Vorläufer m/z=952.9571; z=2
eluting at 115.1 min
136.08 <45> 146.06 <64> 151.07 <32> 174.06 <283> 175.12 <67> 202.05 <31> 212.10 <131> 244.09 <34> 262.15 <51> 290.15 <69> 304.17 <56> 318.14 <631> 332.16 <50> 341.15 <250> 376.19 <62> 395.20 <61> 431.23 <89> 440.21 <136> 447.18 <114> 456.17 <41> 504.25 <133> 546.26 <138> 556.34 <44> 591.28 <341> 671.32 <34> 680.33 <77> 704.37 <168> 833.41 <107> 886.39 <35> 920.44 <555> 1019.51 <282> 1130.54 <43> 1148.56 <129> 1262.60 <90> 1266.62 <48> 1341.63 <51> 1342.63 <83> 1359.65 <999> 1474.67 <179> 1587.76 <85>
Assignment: VW(diox)LDPNEVSEISGANSR
Match probability: 0.90
Close rivals: none found
PTMs: dioxidation on W2 | Formula: C80H125N23O31 | Share of listed intensity explained: 88% | Protein: Large ribosomal subunit protein eL19 (rpl-19, O02639) | Neutral mass: 1903.900 Da
Annotation:
136.08 <45>[unknown] 146.06 <64>[unknown] 151.07 <32>[unknown] 174.06 <283>[unknown] 175.12 <67>[y1] 202.05 <31>[unknown] 212.10 <131>[internal PN] 244.09 <34>[internal NE] 262.15 <51>[y2] 290.15 <69>[a2] 304.17 <56>[internal W(diox)L-28] 318.14 <631>[b2] 332.16 <50>[internal W(diox)L] 341.15 <250>[internal PNE] 376.19 <62>[y3] 395.20 <61>[unknown] 431.23 <89>[b3] 440.21 <136>[internal LDPN] 447.18 <114>[unknown] 456.17 <41>[internal DPNE] 504.25 <133>[y5] 546.26 <138>[b4] 556.34 <44>[unknown] 591.28 <341>[y6] 671.32 <34>[y13-18^2] 680.33 <77>[y13^2] 704.37 <168>[y7] 833.41 <107>[y8] 886.39 <35>[b7] 920.44 <555>[y9] 1019.51 <282>[y10] 1130.54 <43>[y11-18] 1148.56 <129>[y11] 1262.60 <90>[y12] 1266.62 <48>[unknown] 1341.63 <51>[y13-18] 1342.63 <83>[y13-17] 1359.65 <999>[y13] 1474.67 <179>[y14] 1587.76 <85>[y15]

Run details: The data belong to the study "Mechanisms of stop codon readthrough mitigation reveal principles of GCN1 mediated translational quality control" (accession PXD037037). The study covers Caenorhabditis elegans and Homo sapiens. The peptides come from proteins digested with trypsin. Acquisition details: instrument Q Exactive HF, fragmentation HCD.